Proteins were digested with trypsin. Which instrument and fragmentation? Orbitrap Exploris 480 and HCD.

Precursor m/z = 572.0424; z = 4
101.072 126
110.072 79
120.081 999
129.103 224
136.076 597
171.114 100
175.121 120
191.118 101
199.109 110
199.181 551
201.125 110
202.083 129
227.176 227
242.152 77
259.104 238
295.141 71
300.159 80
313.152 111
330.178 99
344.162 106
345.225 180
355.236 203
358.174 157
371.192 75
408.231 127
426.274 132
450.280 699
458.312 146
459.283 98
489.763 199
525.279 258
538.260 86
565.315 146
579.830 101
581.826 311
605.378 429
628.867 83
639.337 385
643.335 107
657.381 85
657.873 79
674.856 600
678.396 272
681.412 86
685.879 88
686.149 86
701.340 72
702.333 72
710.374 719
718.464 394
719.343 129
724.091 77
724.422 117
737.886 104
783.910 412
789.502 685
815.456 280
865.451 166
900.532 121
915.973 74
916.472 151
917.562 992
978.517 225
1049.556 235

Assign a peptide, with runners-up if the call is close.
SNGVPTYFAADIAYHLDKFR, almost certain, 99%

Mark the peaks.
110.072 = H immonium, 120.081 = F immonium, 136.076 = Y immonium, 171.114 = internal-PT-CO, 175.121 = y1, 199.109 = internal-PT, 202.083 = b2, 259.104 = b3, 300.159 = internal-ADI, 330.178 = a4, 358.174 = b4, 371.192 = internal-AADI, 408.231 = y6++, 450.280 = y3, 489.763 = y7++, 525.279 = y8++, 538.260 = b6-H2O, 565.315 = y4, 581.826 = y9++, 639.337 = y10++, 643.335 = y16+++, 674.856 = y11++, 678.396 = y5, 710.374 = y12++, 719.343 = b7, 783.910 = y13++, 815.456 = y6, 865.451 = y14++, 915.973 = y15++, 916.472 = y15++ 13C, 978.517 = y7, 1049.556 = y8
Probably mixed in: IIQAIFLGLR [z=2] - 227.176 = b2, 345.225 = y3, 355.236 = b3, 426.274 = b4, 458.312 = y4, 605.378 = y5, 718.464 = y6, 789.502 = y7, 917.562 = y8